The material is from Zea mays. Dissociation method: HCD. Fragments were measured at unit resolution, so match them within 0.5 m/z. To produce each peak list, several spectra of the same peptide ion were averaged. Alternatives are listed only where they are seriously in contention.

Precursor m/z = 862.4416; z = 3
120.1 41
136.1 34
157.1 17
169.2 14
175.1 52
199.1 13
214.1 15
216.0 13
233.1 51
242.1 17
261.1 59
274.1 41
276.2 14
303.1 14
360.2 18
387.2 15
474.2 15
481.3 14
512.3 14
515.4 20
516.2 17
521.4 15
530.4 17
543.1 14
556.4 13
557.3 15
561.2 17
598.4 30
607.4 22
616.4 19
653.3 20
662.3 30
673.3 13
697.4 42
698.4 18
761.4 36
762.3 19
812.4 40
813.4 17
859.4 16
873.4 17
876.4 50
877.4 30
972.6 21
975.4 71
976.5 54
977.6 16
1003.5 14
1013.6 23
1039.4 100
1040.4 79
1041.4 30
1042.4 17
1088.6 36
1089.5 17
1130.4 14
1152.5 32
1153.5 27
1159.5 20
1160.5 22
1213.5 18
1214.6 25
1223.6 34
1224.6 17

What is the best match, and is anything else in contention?
* LFVNSPGGSLSATMAIYDVM[Oxidation]QLVR (0.99)

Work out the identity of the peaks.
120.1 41 immonium F
136.1 34 immonium Y
157.1 17 y1-H2O
169.2 14 ?
175.1 52 y1
199.1 13 ?
214.1 15 ?
216.0 13 ?
233.1 51 a2
242.1 17 ?
261.1 59 b2
274.1 41 y2
276.2 14 ?
303.1 14 ?
360.2 18 b3
387.2 15 y3
474.2 15 b4
481.3 14 ?
512.3 14 ?
515.4 20 y4
516.2 17 ?
521.4 15 ?
530.4 17 b11²⁺
543.1 14 ?
556.4 13 ?
557.3 15 ?
561.2 17 b5
598.4 30 ?
607.4 22 b13-H2O²⁺
616.4 19 b13²⁺
653.3 20 ?
662.3 30 y5
673.3 13 ?
697.4 42 ?
698.4 18 ?
761.4 36 y6
762.3 19 y6 iso1
812.4 40 ?
813.4 17 ?
859.4 16 b9
873.4 17 ?
876.4 50 y7
877.4 30 y7 iso1
972.6 21 b10
975.4 71 ?
976.5 54 ?
977.6 16 ?
1003.5 14 ?
1013.6 23 ?
1039.4 100 y8
1040.4 79 y8 iso1
1041.4 30 ?
1042.4 17 ?
1088.6 36 ?
1089.5 17 ?
1130.4 14 b12
1152.5 32 y9
1153.5 27 y9 iso1
1159.5 20 ?
1160.5 22 ?
1213.5 18 b13-H2O
1214.6 25 ?
1223.6 34 y10
1224.6 17 y10 iso1

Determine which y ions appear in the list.
y1, y2, y3, y4, y5, y6, y7, y8, y9 and y10.

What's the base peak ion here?
m/z 1039.4: y8, the last 8 residues (YDVMQLVR), charge 1+.

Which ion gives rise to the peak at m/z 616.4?
The ion b13²⁺ accounts for m/z 616.4: the first 13 residues (LFVNSPGGSLSAT), charge 2+.

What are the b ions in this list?
b2, b3, b4, b5, b9, b10, b11, b12 and b13.